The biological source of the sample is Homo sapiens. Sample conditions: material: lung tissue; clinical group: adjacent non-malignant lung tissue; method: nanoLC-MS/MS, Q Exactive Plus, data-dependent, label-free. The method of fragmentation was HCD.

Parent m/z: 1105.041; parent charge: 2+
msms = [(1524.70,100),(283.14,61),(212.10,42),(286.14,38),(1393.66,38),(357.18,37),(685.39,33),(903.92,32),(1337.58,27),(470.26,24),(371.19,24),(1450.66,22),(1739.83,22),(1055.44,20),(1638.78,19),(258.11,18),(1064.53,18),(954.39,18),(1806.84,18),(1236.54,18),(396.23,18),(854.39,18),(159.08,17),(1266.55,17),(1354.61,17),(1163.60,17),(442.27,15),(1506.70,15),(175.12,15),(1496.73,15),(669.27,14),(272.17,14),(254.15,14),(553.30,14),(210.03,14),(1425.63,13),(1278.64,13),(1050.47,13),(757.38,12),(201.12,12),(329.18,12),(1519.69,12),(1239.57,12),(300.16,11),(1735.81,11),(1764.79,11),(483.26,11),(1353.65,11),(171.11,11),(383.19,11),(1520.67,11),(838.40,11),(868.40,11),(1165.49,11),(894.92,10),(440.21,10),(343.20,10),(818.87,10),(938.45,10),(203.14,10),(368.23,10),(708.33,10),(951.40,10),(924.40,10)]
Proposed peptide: VADALTN(deam)AVAHVDDMPNALSAL (confidence 99%)
Mods: deamidation on N7
Molecular formula: C94H153N25O34S
Calculated monoisotopic mass: 2208.0732 Da
Matched intensity: 65%
Bonds covered: 15 of 21
Protein match: Hemoglobin subunit alpha (HBA1, P69905)
Protein's organism: Homo sapiens
Measured neutral mass: 2208.067 Da
Interpreted peaks:
159.08,int(SA)
171.11,b2
201.12,int(LS)
203.14,y2
212.10,int(PN)
258.11,int(ADA)
283.14,int(PNA)
286.14,b3
300.16,int(DAL)
329.18,a4
343.20,int(ALSA)
357.18,b4
371.19,int(ADAL)
396.23,int(PNAL)
442.27,a5
470.26,b5
483.26,int(PNALS)
553.30,b6-H2O
685.39,y7
757.38,b8
868.40,b17++
894.92,b18-H2O++
903.92,b18++
1064.53,b11
1163.60,b12
1278.64,b13
1353.65,y13
1393.66,b14
1506.70,b15-H2O
1524.70,b15
1638.78,y16
1735.81,b17
1739.83,y17
1806.84,b18